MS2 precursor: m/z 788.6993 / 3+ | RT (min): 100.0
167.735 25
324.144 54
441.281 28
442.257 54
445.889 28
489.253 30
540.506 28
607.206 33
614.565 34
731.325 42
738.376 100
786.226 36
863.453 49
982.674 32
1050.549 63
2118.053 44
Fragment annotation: y6 (738.376); b2 (324.144); b5 (731.325)
Top candidate: HWPFYQQYGGQSFPEDHLK
Confidence: weak
Other candidates: none

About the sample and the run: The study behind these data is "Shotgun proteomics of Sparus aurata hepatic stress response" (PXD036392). This sample is of Sparus aurata origin. Proteins were subjected to digestion with trypsin. Instrument = Q Exactive.